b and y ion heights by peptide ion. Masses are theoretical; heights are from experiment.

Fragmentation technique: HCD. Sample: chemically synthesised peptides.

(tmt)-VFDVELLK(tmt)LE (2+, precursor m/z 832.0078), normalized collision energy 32
329.239 63 b1
476.307 21 b2
591.334 95 b3
618.402 31 y3
690.402 25 b4
701.939 100 b8^2
731.486 27 y4
758.481 63 b9^2
819.445 45 b5
844.570 34 y5
932.529 57 b6
973.613 26 y6
1045.613 44 b7
1072.682 79 y7
1187.708 32 y8
1334.777 64 y9

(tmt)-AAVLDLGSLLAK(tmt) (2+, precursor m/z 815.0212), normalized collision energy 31
301.207 22 b1
372.244 35 b2
376.276 65 y1
447.313 35 y2
471.313 67 b3
560.397 32 y3
584.397 39 b4
673.481 13 y4
699.424 100 b5
760.513 11 y5
812.508 32 b6
817.534 44 y6
869.529 24 b7
930.619 86 y7
956.561 11 b8
1045.646 46 y8
1069.646 14 b9
1158.729 40 y9
1182.729 26 b10
1253.767 24 b11
1257.798 21 y10
1328.835 16 y11

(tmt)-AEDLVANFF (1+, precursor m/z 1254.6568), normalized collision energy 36
301.207 8 b1
430.250 8 b2
545.277 100 b3
658.361 47 b4
757.429 27 b5
828.466 14 b6
942.509 9 b7
1089.578 1 b8

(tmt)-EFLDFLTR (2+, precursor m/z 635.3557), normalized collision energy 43
175.119 100 y1
276.167 15 y2
359.213 51 b1
389.251 8 y3
506.281 29 b2
536.319 79 y4
619.365 13 b3
651.346 6 y5
734.392 93 b4
764.430 4 y6
881.461 20 b5
911.499 10 y7
994.545 3 b6
1095.592 4 b7

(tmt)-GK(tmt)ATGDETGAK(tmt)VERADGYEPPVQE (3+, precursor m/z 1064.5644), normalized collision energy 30
276.119 8 y2
472.240 6 y4
494.795 5 b6^2
569.293 100 y5
644.450 2 b2
673.869 2 b10^2
698.336 2 y6
852.498 4 b11^2
902.033 3 b12^2
918.420 6 y8
966.554 6 b13^2
988.583 16 b6
1038.034 4 y17^2
1044.604 4 b14^2
1080.123 3 b15^2
1102.555 9 y18^2
1117.625 3 b7
1137.636 32 b16^2
1166.147 2 b17^2
1247.679 4 b18^2
1260.585 1 y11
1312.200 42 b19^2
1360.727 1 b20^2

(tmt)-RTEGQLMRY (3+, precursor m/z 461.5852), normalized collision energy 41
182.081 8 y1
193.639 9 b1^2
244.163 3 b2^2
308.684 13 b3^2
337.195 15 b4^2
338.182 13 y2
386.271 2 b1
401.224 100 b5^2
457.766 33 b6^2
469.223 35 y3
487.319 4 b2
523.287 15 b7^2
582.307 33 y4
616.362 3 b3
673.383 13 b4
710.365 5 y5
767.387 20 y6
801.442 26 b5
896.429 5 y7
914.526 7 b6
997.477 9 y8

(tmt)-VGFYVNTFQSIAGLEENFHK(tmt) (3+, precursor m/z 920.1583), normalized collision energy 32
257.171 18 y2^2
329.239 14 b1
330.705 8 y3^2
376.276 75 y1
386.260 5 b2
387.727 13 y4^2
452.248 16 y5^2
513.335 79 y2
516.769 20 y6^2
533.328 14 b3
573.311 14 y7^2
601.822 49 y8^2
637.341 45 y9^2
660.403 30 y3
693.883 17 y10^2
696.392 39 b4
737.399 15 y11^2
774.446 40 y4
795.460 70 b5
801.428 4 y12^2
874.962 4 y13^2
903.489 43 y5
909.503 55 b6
925.486 4 y14^2
982.507 7 y15^2
1010.551 77 b7
1032.531 64 y6
1113.573 3 y17^2
1145.615 21 y7
1157.619 57 b8
1192.100 8 b19^2
1202.637 100 y8
1215.618 4 y19^2
1273.674 93 y9
1285.678 29 b9
1372.710 27 b10
1386.758 17 y10
1473.790 28 y11
1485.794 13 b11
1556.831 17 b12
1601.849 6 y12
1613.853 8 b13
1726.937 4 b14
1748.917 3 y13

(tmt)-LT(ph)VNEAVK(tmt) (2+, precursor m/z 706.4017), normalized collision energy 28
343.254 60 b1
376.276 74 y1
475.344 25 y2
524.268 45 b2
546.381 43 y3
623.337 18 b3
675.424 24 y4
737.380 12 b4
789.467 63 y5
866.422 14 b5
888.535 100 y6
937.459 7 b6
1036.528 11 b7
1069.549 3 y7

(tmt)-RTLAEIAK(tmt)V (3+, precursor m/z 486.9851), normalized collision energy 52
118.086 7 y1
193.639 35 b1^2
244.163 41 b2^2
300.705 21 b3^2
336.224 28 b4^2
386.271 65 b1
400.745 100 b5^2
457.287 15 b6^2
475.344 61 y2
487.319 13 b2
492.806 4 b7^2
546.381 71 y3
600.403 22 b3
659.465 11 y4
671.440 31 b4
800.483 71 b5
913.567 7 b6
984.604 5 b7

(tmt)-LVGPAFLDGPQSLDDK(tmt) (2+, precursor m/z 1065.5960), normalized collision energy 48
343.254 100 b1
376.276 45 y1
442.323 33 b2
491.303 21 y2
499.344 24 b3
596.397 2 b4
606.330 8 y3
667.434 13 b5
719.414 3 y4
806.446 5 y5
814.502 4 b6
1042.613 3 b8
1088.578 3 y8
1099.635 1 b9

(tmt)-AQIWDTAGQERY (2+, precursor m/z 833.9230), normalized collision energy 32
182.081 1 y1
301.207 32 b1
338.182 16 y2
429.266 54 b2
467.225 3 y3
542.350 35 b3
595.283 2 y4
652.305 7 y5
723.342 9 y6
728.429 14 b4
743.386 11 b11^2
824.390 100 y7
843.456 80 b5
939.417 18 y8
944.504 18 b6
1015.541 14 b7
1072.562 10 b8
1125.496 35 y9
1200.621 8 b9
1238.580 17 y10
1329.664 7 b10
1366.639 18 y11

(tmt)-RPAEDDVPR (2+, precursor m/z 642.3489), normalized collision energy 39
175.119 32 y1
272.172 26 y2
371.240 100 y3
386.271 37 b1
399.719 5 b5^2
457.232 36 b6^2
486.267 37 y4
506.767 5 b7^2
554.361 1 b3
555.293 5 b8^2
601.294 6 y5
683.404 5 b4
730.337 1 y6
798.431 25 b5
898.427 38 y8
913.458 61 b6
1012.526 6 b7
1109.579 4 b8

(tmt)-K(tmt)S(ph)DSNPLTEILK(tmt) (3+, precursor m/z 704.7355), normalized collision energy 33
294.218 7 b1^2
376.276 66 y1
377.717 15 b2^2
435.230 77 b3^2
478.746 14 b4^2
489.360 83 y2
521.839 17 y7^2
535.768 100 b5^2
584.294 23 b6^2
602.444 40 y3
640.836 74 b7^2
691.360 6 b8^2
731.486 49 y4
755.881 42 b9^2
812.423 34 b10^2
832.534 72 y5
868.965 11 b11^2
869.453 10 b3
945.618 7 y6
1042.671 44 y7
1070.528 8 b5
1156.714 4 y8
1243.746 8 y9

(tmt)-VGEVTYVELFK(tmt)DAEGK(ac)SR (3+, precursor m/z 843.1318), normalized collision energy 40
175.119 29 y1
262.151 8 y2
329.239 40 b1
386.260 24 b2
489.278 62 y4
515.303 68 b3
614.371 35 b4
689.358 100 y6
711.401 14 y10^2
715.419 48 b5
804.385 17 y7
825.457 14 y12^2
862.505 16 b11^2
878.482 39 b6
920.019 13 b12^2
957.512 19 y14^2
977.551 21 b7
1106.593 31 b8
1219.677 13 b9
1308.711 19 y9
1550.838 11 y11